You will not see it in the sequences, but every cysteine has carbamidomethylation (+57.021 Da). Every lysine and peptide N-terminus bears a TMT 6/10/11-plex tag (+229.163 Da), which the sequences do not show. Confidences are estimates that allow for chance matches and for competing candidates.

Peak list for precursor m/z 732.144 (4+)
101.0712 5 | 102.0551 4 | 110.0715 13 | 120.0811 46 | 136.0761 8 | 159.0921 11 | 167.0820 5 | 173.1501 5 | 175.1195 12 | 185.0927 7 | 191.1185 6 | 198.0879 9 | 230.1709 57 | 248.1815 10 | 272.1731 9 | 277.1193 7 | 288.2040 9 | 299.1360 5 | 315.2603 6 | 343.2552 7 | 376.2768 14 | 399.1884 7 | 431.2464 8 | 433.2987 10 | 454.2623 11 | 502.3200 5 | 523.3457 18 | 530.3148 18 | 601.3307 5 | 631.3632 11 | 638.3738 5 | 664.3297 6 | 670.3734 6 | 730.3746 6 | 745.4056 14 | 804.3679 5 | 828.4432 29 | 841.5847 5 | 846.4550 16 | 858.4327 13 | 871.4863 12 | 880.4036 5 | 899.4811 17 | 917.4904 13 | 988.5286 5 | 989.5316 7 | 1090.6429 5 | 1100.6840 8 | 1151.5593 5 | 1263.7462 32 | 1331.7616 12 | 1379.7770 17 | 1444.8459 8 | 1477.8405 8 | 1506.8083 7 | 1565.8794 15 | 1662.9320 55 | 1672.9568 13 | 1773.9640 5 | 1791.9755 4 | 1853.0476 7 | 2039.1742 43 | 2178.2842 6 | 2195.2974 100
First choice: NSVTGGTAAFEPSVDYCVVKIPR
Posterior probability: 0.99
Modified residues: only the fixed ones; Chemical formula: C124[13C]8H211N31[15N]2O39S; Monoisotopic mass: 2924.5472 Da; Explained intensity: 38%; Bonds covered: 13 of 22; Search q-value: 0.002; Protein: Multifunctional protein CAD (CAD, P27708); Organism: Homo sapiens
Matched peaks: 102.0551 immonium E; 120.0811 immonium F; 136.0761 immonium Y; 175.1195 y1; 230.1709 intact tag; 272.1731 y2; 399.1884 int PSVD; 431.2464 b2; 502.3200 a3; 530.3148 b3; 631.3632 b4; 745.4056 b6; 828.4432 b7-H2O; 841.5847 y5; 846.4550 b7; 899.4811 b8-H2O; 917.4904 b8; 988.5286 b9; 1100.6840 y7; 1263.7462 y8; 1477.8405 y10

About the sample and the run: Species sampled: Homo sapiens. Sample details: strain: iPSC line with NKX2-1 GFP and SFTPC tdTomato reporters; material: iPSC-derived alveolar epithelial type 2 cells; genotype: doxycycline-inducible KRAS G12D in AAVS1; extract: whole proteome; tmt mix: doxycycline vs vehicle. The protein sample was treated with trypsin for digestion. The experiment used Q Exactive HF-X as its mass spectrometer. Multiply charged fragments may be listed at their singly charged m/z, since the data were charge-deconvoluted.